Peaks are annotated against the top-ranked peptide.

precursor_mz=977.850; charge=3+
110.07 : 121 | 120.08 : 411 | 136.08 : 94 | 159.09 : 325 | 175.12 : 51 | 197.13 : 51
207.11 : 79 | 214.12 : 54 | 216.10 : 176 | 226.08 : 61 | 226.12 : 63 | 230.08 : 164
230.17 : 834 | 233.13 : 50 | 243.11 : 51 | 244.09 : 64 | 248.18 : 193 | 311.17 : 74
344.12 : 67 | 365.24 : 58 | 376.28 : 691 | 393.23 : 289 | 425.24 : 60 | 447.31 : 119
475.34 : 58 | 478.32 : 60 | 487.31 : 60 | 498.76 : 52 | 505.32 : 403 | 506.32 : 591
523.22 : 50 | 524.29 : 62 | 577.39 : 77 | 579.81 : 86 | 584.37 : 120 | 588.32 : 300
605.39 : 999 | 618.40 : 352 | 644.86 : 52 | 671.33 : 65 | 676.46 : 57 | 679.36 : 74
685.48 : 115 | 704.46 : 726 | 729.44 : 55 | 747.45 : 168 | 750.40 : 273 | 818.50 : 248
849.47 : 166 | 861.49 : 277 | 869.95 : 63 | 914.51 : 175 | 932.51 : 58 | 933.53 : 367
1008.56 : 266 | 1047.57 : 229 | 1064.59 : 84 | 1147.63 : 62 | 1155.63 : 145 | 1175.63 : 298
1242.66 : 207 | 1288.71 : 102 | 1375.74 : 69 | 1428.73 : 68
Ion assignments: 605.39 [b3] | 230.17 [cleaved tag] | 704.46 [b4] | 376.28 [y1] | 506.32 [b2] | 120.08 [Imm-F] | 505.32 [y2] | 933.53 [b6] | 618.40 [y3] | 159.09 [Imm-W] | 1175.63 [b8] | 393.23 [b1] | 861.49 [y5] | 1008.56 [y6] | 818.50 [b5] | 1047.57 [b7] | 1242.66 [y8] | 216.10 [internal SQ] | 747.45 [y4] | 230.08 [internal ND] | 1155.63 [y7] | 1288.71 [b9] | 136.08 [Imm-Y] | 577.39 [a3] | 1375.74 [b10] | 1428.73 [y9] | 344.12 [internal NDN] | 244.09 [internal NE] | 1147.63 [a8] | 226.08 [internal NE-H2O] | 487.31 [y2-H2O] | 478.32 [a2] | 365.24 [a1] | 676.46 [a4] | 729.44 [y4-H2O] | 214.12 [internal VN] | 243.11 [internal NQ]
Matches:
* (tmt)-YLVVNDNQISQWSFFNELEK(tmt)	0.99
PTMs: a TMT 6/10/11-plex tag on the N-terminus and a TMT 6/10/11-plex tag on K20 | Molecular formula: C130[13C]8H205N29[15N]2O39 | Calculated monoisotopic mass: 2930.5220 Da | Matched intensity: 77% | Cleavages seen: 19 of 19 | Precursor neutral mass: 2930.528 Da

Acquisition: The specimen is from Homo sapiens. The study asks how homozygous knockout of HBB in the human erythroid progenitor cell line HUDEP2 leads to up-regulation of HBG1/2 (fetal globin). Wild-type and HBB-knockout cells (three biological replicates each) were compared by ATAC-seq, RNA-seq, TMT-labelled proteomics and TiO2-enriched phosphoproteomics. The sample: strain: HUDEP2; material: cells; mixed conditions: wild type and HBB knockout. Protein cleavage by trypsin. Run on LTQ Orbitrap, fragmented with HCD.